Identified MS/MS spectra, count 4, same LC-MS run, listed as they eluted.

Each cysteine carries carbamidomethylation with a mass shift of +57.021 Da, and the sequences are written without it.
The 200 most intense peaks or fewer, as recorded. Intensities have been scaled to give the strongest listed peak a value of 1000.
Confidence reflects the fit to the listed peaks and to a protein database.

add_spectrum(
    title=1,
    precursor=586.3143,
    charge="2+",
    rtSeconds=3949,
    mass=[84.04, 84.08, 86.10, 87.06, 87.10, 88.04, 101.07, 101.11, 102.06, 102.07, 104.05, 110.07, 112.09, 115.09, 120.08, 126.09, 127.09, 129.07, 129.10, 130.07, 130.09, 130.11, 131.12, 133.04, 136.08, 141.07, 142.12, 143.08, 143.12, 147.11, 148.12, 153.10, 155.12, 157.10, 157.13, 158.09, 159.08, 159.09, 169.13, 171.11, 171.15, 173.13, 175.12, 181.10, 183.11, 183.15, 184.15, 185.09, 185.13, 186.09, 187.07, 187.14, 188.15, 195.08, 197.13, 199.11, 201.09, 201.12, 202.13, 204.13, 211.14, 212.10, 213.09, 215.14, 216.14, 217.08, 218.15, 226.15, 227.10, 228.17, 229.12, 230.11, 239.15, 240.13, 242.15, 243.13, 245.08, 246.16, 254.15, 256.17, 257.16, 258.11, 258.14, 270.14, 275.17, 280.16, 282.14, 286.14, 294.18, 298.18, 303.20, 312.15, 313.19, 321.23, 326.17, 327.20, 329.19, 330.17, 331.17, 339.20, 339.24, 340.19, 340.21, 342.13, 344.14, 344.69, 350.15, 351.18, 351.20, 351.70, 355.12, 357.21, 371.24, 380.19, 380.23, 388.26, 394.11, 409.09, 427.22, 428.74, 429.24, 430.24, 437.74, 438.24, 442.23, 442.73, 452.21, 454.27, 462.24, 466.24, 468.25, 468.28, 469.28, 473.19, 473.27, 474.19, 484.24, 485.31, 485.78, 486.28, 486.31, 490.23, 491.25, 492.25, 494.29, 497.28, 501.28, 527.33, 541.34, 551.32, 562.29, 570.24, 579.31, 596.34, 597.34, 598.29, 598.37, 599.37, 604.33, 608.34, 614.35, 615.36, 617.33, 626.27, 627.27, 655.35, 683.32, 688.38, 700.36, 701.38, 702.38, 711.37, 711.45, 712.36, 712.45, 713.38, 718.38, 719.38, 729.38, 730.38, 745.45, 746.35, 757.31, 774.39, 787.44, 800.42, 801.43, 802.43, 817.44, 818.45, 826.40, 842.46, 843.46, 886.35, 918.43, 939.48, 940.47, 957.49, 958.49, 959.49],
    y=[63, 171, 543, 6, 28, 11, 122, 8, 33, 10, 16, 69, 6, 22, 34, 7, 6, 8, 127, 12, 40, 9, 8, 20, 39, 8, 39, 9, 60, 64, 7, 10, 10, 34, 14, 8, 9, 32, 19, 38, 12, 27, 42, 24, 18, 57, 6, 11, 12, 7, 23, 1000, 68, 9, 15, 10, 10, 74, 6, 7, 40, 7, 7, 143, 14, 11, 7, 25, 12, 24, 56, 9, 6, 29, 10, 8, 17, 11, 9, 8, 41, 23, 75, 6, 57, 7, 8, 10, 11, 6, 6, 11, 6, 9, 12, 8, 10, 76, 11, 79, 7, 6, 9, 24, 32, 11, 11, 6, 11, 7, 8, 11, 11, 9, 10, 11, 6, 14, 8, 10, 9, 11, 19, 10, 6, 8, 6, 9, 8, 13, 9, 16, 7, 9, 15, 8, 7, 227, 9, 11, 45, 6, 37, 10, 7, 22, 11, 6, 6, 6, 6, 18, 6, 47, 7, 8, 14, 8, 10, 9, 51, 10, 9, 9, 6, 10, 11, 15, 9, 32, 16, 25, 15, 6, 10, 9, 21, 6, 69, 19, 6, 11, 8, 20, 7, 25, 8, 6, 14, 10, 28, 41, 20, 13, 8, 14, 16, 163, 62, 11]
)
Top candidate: TIDLDEPLQK
Estimated confidence: almost certain
Matched intensity: 69%; Bond coverage: 8 of 9; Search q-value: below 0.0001
Peak annotations: 187.14 a2, 86.10 imm L/I, 485.31 y4, 84.08 imm K-17, 957.49 y8, 215.14 b2, 129.10 y1-18, 101.07 imm Q, 339.20 int PLQ, 330.17 b3, 258.14 y2-17, 201.12 int ID-28, 729.38 y6, 188.15 a2 iso1, 147.11 y1, 84.04 imm E-18, 958.49 y8 iso1, 183.15 int PL-28, 275.17 y2, 229.12 int ID, 614.35 y5, 596.34 y5-18, 486.31 y4 iso1, 842.46 y7, 257.16 y2-18, 211.14 int PL, 130.09 y1-17, 102.06 imm E, 344.14 int DLD, 87.10 imm L/I iso1, 711.37 y6-18, 342.13 int DEP, 843.46 y7 iso1, 730.38 y6 iso1, 245.08 int DE, 940.47 y8-17, 468.28 y4-17, 197.13 b2-18, 939.48 y8-18, 216.14 b2 iso1, 227.10 int EP, 217.08 int DE-28, 331.17 b3 iso1, 88.04 imm D, 388.26 y3, 959.49 y8 iso2, 312.15 b3-18, 615.36 y5 iso1, 242.15 int LQ, 199.11 int EP-28, 102.07 imm Q iso1, 473.19 int DLDE, 340.21 int PLQ iso1, 130.11 y1-18 iso1, 468.25 int EPLQ, 101.11 imm K, 597.34 y5-18 iso1, 148.12 y1 iso1, 469.28 y4-17 iso1, 340.19 int EPL, 184.15 int PL-28 iso1, 712.36 y6-17, 202.13 int ID-28 iso1
Another precursor seems to contribute: LGEAALLQGHHQVVEMCYQR/4 at m/z 585.54, with 171.11 b2, 175.12 y1, 442.23 b5, 466.24 y3, 626.27 y4, 757.31 y5, 886.35 y6

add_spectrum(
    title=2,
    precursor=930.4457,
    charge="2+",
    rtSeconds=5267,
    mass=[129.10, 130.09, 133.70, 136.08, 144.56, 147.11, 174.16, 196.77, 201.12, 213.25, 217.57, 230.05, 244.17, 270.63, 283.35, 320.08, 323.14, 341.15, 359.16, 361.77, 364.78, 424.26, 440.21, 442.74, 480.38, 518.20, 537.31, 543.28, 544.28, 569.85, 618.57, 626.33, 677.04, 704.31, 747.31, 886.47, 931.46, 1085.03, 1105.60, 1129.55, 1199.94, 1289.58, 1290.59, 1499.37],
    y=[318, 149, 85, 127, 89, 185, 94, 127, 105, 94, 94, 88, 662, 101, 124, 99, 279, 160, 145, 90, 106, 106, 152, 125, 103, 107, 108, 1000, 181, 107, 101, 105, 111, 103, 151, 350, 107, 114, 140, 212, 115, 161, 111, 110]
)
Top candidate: EGATVLCGGEPFVPSDPK
Estimated confidence: highly likely
Matched intensity: 53%; Bond coverage: 7 of 17; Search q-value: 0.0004
Peak annotations: 543.28 y5, 244.17 y2, 886.47 y8, 129.10 y1-18, 1129.55 y11, 147.11 y1, 544.28 y5 iso1, 1289.58 y12, 341.15 b4-18, 440.21 b5-18, 130.09 y1-17, 359.16 b4, 1290.59 y12 iso1, 201.12 int TV

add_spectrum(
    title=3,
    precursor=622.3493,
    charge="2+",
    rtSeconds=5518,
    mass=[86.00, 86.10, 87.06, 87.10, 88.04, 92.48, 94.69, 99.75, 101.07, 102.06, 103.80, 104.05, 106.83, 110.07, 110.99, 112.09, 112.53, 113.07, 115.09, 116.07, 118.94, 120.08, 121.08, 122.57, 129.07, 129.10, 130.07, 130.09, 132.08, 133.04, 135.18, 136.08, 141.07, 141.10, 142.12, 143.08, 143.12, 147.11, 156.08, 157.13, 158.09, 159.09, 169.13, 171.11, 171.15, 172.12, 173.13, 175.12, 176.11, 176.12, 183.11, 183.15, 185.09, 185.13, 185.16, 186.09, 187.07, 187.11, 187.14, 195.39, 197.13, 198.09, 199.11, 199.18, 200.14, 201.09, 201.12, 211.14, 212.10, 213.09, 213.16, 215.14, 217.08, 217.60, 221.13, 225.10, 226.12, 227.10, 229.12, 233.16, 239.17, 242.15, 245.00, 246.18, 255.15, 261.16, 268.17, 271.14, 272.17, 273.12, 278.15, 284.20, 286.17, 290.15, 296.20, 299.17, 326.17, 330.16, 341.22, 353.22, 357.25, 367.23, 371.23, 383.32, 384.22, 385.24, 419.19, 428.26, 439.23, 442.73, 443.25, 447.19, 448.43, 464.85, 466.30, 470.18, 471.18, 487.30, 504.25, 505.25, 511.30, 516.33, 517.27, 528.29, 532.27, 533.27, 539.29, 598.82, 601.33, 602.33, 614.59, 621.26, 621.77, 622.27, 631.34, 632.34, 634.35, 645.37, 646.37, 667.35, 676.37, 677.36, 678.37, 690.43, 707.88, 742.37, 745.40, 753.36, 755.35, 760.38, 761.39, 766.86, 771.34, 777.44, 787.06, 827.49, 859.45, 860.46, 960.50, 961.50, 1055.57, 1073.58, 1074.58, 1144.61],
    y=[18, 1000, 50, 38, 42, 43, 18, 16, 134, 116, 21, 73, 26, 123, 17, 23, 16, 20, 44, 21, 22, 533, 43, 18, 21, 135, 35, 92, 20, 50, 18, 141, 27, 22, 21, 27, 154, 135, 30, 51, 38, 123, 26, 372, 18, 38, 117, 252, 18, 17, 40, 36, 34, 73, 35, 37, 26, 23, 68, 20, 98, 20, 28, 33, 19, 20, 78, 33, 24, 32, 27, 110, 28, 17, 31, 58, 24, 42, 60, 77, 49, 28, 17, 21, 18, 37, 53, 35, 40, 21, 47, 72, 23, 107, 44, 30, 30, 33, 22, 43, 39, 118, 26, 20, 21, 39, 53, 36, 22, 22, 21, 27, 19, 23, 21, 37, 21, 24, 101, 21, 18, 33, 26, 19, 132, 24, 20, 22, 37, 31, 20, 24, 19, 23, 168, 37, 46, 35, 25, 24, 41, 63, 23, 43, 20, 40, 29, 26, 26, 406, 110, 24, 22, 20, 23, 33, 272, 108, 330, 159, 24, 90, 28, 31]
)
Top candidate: VALTVEVLEDR
Estimated confidence: almost certain
Matched intensity: 54%; Bond coverage: 10 of 10; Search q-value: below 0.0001
Peak annotations: 86.10 imm L/I, 760.38 y6, 171.11 b2, 960.50 y8, 859.45 y7, 175.12 y1, 631.34 y5, 961.50 y8 iso1, 143.12 a2, 532.27 y4, 367.23 b4-18, 173.13 int TV-28, 102.06 imm E, 215.14 int LT, 761.39 y6 iso1, 860.46 y7 iso1, 290.15 y2, 197.13 int LT-18, 1073.58 y9, 201.12 int TV, 185.13 int AL, 284.20 b3, 187.14 int LT-28, 229.12 int VE, 268.17 int ALT-18, 419.19 y3, 157.13 int AL-28, 88.04 imm D, 183.11 int TV-18, 742.37 y6-18, 385.24 b4, 357.25 a4, 87.10 imm L/I iso1, 172.12 b2 iso1, 158.09 y1-17, 632.34 y5 iso1, 185.16 int VL-28, 330.16 int TVE, 1144.61 y10, 213.16 int VL, 533.27 y4 iso1, 1055.57 y9-18, 286.17 int ALT, 112.09 imm R-17, 273.12 y2-17, 466.30 b5-18, 443.25 int LTVE, 528.29 y9-18^2, 176.12 y1 iso1

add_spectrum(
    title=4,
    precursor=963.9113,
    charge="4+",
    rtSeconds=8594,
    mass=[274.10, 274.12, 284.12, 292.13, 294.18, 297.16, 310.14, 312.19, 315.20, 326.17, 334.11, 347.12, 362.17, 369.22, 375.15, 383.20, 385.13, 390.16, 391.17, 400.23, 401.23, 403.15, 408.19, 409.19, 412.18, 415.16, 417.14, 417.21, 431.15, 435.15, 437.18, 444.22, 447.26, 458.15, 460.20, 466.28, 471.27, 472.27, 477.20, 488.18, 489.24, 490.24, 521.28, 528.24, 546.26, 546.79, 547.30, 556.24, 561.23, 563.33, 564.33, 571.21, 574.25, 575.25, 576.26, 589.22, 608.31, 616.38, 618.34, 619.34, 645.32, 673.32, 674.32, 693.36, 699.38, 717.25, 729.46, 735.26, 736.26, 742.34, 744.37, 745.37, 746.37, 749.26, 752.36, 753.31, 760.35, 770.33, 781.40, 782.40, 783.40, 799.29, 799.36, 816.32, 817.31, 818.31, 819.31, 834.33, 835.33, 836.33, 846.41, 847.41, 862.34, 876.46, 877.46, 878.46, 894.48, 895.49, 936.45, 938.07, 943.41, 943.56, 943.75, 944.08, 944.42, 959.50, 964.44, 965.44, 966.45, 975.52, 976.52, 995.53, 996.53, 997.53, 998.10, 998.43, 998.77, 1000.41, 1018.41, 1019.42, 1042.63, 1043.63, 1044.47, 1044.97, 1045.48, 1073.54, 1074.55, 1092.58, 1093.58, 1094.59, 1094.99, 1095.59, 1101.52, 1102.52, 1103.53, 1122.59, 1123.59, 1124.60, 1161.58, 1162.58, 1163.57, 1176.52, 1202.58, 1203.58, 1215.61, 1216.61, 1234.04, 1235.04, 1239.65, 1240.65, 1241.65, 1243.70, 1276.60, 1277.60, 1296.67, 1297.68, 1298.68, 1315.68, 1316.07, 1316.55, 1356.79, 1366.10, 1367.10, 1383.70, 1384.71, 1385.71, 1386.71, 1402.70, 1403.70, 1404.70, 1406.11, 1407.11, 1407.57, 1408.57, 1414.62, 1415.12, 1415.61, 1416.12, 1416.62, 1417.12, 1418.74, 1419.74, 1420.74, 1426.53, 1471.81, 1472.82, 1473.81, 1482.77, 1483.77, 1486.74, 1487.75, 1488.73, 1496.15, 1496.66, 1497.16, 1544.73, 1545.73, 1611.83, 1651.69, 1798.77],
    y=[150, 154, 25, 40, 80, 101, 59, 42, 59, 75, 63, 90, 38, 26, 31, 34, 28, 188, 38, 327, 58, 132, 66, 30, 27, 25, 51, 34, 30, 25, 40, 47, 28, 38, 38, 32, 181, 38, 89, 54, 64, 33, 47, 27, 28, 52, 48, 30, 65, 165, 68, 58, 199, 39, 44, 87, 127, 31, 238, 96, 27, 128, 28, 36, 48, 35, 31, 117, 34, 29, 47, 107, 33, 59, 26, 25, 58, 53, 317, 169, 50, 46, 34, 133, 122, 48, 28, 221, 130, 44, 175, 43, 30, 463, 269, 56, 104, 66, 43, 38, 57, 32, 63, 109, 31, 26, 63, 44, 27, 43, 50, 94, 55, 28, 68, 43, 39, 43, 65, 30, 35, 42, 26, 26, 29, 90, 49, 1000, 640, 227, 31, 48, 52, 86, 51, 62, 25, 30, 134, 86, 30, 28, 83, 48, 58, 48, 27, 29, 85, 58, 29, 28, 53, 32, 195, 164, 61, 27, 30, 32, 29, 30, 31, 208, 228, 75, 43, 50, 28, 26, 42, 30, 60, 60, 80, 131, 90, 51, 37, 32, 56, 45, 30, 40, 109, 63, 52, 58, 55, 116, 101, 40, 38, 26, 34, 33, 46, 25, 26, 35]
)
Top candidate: TGDEWCIYPTYDYTHCLCDSIENITHSLCTK
Estimated confidence: highly likely
Matched intensity: 17%; Bond coverage: 20 of 30; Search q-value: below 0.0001
Peak annotations: 846.41 y7, 274.10 b3, 403.15 b4, 1415.12 y23^2 iso1, 608.31 y5, 944.08 y23^3 iso2, 745.37 y6, 1415.61 y23^2 iso2, 1073.54 y9, 589.22 b5, 1202.58 y10, 1414.62 y23^2, 408.19 y3, 561.23 a5, 943.75 y23^3 iso1, 749.26 b6, 571.21 b5-18, 943.41 y23^3, 1416.12 y23^2 iso3, 1402.70 y12, 1203.58 y10 iso1, 521.28 y4, 847.41 y7 iso1, 1406.11 y23-17^2, 1496.15 y24^2, 1497.16 y24^2 iso2, 746.37 y6 iso1, 375.15 a4, 944.42 y23^3 iso3, 1094.99 y18^2, 862.34 b7, 409.19 y3 iso1, 1366.10 y22^2, 1045.48 y17^2 iso2, 385.13 b4-18, 1176.52 y19^2, 1403.70 y12 iso1, 1234.04 y20^2, 1044.97 y17^2 iso1, 1404.70 y12 iso2, 1044.47 y17^2, 959.50 y8, 1496.66 y24^2 iso1

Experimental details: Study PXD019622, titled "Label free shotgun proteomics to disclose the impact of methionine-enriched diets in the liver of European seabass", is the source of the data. Species sampled: Dicentrarchus labrax. Conditions of this sample: material: liver; time: 85 days of feeding. Peptides were generated by digestion with trypsin. Instrument used: Q Exactive.